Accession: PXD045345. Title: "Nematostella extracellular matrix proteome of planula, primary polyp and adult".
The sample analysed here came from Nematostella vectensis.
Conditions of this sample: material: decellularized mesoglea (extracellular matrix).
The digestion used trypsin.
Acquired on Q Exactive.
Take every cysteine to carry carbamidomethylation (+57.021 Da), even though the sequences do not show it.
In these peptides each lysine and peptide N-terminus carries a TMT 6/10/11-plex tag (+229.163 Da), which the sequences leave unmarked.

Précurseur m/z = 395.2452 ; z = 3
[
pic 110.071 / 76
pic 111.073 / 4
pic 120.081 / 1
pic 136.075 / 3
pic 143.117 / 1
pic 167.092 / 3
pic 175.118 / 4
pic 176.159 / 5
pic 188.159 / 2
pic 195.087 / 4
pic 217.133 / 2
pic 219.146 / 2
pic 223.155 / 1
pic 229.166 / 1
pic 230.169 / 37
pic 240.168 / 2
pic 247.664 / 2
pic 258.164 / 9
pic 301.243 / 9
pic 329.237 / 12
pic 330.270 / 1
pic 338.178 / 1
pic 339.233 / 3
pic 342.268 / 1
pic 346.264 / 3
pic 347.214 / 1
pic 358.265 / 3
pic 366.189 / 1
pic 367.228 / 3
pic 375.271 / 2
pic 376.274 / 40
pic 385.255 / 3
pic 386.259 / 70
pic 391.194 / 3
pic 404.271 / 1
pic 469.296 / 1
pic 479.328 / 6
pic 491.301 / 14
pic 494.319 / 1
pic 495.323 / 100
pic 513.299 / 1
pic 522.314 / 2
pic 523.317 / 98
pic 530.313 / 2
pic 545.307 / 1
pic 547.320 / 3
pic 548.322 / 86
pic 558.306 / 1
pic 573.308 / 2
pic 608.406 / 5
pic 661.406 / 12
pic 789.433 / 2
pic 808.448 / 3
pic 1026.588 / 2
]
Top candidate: VGHIGDK
Estimated confidence: 0.99
Mods: only the fixed ones; Elemental formula: C47[13C]8H92N12[15N]2O14; Calculated monoisotopic mass: 1182.7127 Da; Mass error: +0.9 ppm; Share of listed intensity explained: 87%; Bonds covered: 6 of 6; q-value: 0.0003; Taxon: Nematostella vectensis; Order taken from the database: none
What each peak is:
- 110.07: immonium H
- 111.07: immonium H M+1
- 167.09: int(GH-CO)
- 195.09: int(GH)
- 230.17: tag ion
- 301.24: a1+
- 329.24: b1+
- 347.21: b5++
- 358.27: a2+
- 376.27: y1+
- 386.26: b2+
- 491.30: y2+
- 495.32: a3+
- 523.32: b3+
- 530.31: y3-H2O+
- 548.32: y3+
- 661.41: y4+
- 808.45: b6+